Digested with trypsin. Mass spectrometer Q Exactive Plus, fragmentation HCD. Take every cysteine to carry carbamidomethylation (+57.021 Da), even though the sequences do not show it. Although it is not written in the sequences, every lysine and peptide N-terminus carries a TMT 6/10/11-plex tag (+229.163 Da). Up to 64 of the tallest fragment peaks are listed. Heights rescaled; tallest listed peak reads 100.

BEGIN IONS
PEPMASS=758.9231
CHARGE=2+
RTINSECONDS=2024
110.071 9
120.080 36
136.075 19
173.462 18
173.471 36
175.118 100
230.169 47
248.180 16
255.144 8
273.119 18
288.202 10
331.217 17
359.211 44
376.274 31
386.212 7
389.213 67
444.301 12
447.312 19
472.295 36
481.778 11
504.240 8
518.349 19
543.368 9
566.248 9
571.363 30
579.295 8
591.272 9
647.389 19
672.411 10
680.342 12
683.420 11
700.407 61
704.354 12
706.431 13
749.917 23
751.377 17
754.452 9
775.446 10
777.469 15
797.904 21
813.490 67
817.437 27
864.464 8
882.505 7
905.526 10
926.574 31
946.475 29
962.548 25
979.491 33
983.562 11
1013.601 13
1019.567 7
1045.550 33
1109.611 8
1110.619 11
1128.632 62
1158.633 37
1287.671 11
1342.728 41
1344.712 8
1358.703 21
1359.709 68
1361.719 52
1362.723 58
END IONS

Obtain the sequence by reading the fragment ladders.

The precursor at m/z 758.9231 with charge 2+ has a neutral mass of 1515.832 Da.

The y ladder begins at 19.018 (water plus a proton) and is read from the C-terminus:
y1 175.118: +156.100 = R
y3 389.213: +214.095 = a gap that may be D + V (this step gives no order)
y4 504.240: +115.027 = D
y5 591.272: +87.032 = S
y6 704.354: +113.082 = L/I
y7 817.437: +113.083 = L/I
y8 946.475: +129.038 = E
y9 1045.550: +99.075 = V
y10 1158.633: +113.083 = L/I
From the last y ion to the whole peptide (MH+): 358.21 = E with the terminal +229.16

From a start of one proton (1.007), the b ions read from the N-terminal end:
b1 359.211: +358.204 = E with the terminal +229.16
b2 472.295: +113.084 = L/I
b3 571.363: +99.068 = V
b4 700.407: +129.044 = E
b5 813.490: +113.083 = L/I
b6 926.574: +113.084 = L/I
b7 1013.601: +87.027 = S
b8 1128.632: +115.031 = D
b10 1342.728: +214.096 = a gap that may be D + V (this step gives no order)
From: last b ion; to: whole peptide (MH+ - H2O); difference: 156.10 = R

Putting the steps together: ELVELLSD<gap 214.096>R. This is not a full sequence. L stands for leucine or isoleucine, which have the same mass.

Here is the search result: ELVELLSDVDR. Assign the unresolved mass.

214.096: VD, 214.095 by calculation
Its calculated mass is 1515.835 Da, and the precursor gives 1515.832.

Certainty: 99%
Ion assignments:
ion	m/z
y1	175.118
y3	389.213
y4	504.240
y5	591.272
y6	704.354
y7	817.437
y8	946.475
y9	1045.550
y10	1158.633
b1	359.211
b2	472.295
b3	571.363
b4	700.407
b5	813.490
b6	926.574
b7	1013.601
b8	1128.632
b10	1342.728
y2-NH3	273.119
b8-H2O	1110.619
a1	331.217
a2	444.301
a3	543.368
a4	672.411
precursor-H2O 2+	749.917
tag ion	230.169
Likely interfering peptide: IISYAQGFMLM[Oxidation]QEAAK, charge 3, m/z 759.07; its peaks: y1 376.274, y2 447.312, y3 518.349, y4 647.389, b4 706.431, y5 775.446, b5 777.469, b6 905.526, b7 962.548, b8 1109.611